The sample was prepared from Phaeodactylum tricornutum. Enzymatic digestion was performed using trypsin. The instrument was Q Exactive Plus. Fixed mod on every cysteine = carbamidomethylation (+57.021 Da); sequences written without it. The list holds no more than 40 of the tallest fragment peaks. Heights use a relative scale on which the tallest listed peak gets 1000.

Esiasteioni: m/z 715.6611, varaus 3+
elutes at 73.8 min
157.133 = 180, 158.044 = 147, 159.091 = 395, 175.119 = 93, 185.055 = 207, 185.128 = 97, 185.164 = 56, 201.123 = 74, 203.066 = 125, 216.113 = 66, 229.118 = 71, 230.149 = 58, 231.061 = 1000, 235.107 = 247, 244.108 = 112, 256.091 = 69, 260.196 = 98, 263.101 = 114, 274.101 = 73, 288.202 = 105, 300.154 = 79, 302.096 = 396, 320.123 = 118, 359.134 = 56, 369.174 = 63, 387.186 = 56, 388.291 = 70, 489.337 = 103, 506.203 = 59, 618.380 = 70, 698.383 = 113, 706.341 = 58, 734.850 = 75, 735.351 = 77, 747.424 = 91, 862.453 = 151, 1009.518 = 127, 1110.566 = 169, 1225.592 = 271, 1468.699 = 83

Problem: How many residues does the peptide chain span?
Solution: Peptide length = 18 residues.

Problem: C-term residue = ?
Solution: Lysine, i.e. K.

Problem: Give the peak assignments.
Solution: 260.196 (y2+); 388.291 (y3+); 489.337 (y4+); 618.380 (y5+); 747.424 (y6+); 862.453 (y7+); 1009.518 (y8+); 1110.566 (y9+); 1225.592 (y10+); 706.341 (y11++); 1468.699 (y12+); 734.850 (y12++); 231.061 (b2+); 302.096 (b3+); 203.066 (a2+); 274.101 (a3+); 157.133 (internal-AI-CO); 185.128 (internal-AI); 201.123 (internal-ID-CO); 216.113 (internal-GW-CO); 229.118 (internal-ID); 230.149 (internal-TK); 235.107 (internal-DF-CO); 244.108 (internal-GW); 263.101 (internal-DF); 300.154 (internal-DAI); 320.123 (internal-DFG); 359.134 (internal-GWD); 506.203 (internal-DFGW); 159.091 (imm(W)); 735.351 (y12++ isotope)

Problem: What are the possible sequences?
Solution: N(+0.98)DAIDFGWDTFDEETKLK
Match confidence: very likely

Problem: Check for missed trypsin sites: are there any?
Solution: Cleavage was missed after K16, for a total of 1.